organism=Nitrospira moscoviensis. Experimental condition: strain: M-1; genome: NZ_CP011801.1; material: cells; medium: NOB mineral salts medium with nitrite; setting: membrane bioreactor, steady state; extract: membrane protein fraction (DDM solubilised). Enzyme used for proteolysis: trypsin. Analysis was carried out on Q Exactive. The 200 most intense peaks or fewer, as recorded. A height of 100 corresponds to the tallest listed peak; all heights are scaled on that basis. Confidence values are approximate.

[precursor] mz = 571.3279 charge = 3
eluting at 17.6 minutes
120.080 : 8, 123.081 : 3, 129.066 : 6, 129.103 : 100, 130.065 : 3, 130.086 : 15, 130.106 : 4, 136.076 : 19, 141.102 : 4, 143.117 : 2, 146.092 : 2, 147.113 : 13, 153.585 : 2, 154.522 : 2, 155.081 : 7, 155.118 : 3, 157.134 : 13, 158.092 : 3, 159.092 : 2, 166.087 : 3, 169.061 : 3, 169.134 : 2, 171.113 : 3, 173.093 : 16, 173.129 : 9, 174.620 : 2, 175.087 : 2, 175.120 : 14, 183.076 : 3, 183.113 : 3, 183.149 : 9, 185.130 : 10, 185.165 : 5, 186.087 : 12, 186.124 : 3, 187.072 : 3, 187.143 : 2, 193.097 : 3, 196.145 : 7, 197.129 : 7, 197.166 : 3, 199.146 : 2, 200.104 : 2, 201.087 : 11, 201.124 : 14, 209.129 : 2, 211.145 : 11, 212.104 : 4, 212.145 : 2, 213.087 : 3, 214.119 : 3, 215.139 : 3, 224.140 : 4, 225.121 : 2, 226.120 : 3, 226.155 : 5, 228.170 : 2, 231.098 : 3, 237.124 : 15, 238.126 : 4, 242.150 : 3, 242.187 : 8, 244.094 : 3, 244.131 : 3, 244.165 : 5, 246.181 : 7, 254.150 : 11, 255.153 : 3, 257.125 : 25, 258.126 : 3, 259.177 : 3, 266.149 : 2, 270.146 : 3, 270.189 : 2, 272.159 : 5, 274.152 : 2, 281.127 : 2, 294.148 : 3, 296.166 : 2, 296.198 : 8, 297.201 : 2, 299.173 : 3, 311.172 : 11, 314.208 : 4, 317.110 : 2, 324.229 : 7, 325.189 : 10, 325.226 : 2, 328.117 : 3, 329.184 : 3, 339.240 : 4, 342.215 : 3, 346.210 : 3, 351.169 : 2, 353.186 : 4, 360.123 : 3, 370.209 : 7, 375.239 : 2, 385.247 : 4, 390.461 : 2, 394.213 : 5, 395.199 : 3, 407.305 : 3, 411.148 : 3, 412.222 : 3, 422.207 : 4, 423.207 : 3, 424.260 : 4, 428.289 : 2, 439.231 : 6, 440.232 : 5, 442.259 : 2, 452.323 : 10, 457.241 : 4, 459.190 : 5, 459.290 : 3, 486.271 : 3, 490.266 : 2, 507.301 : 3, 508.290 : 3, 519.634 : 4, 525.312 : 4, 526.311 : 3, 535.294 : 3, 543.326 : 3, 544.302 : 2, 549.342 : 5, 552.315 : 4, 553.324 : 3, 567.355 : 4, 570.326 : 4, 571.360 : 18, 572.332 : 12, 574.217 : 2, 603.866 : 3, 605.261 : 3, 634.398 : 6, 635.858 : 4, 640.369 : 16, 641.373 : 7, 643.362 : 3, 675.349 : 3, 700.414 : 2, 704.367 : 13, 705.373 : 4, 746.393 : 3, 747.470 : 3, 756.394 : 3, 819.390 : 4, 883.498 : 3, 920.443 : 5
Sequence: EAIKPLLKDPDM(ox)VVK
P(correct): 0.99
PTMs: oxidation on M12; Cleavages seen: 7 of 14; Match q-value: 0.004; Protein match: HEAT repeat domain-containing protein (NITMOv2_1179, A0A0K2G9J4); Taxon: Nitrospira moscoviensis
Marked peaks: [(147.113, "y1+"), (246.181, "y2+"), (173.129, "y3++"), (704.367, "y6+"), (819.390, "y7+"), (635.858, "y11++"), (201.087, "b2+"), (129.103, "y1-H2O+"), (130.086, "y1-NH3+"), (228.170, "y2-H2O+"), (428.289, "y4-CH4SO+"), (640.369, "y6-CH4SO+"), (183.076, "b2-H2O+"), (424.260, "b4-H2O+"), (634.398, "b6-H2O+"), (747.470, "b7-H2O+"), (173.093, "a2+"), (130.106, "y1-H2O+ isotope"), (641.373, "y6-CH4SO+ isotope"), (705.373, "y6+ isotope")]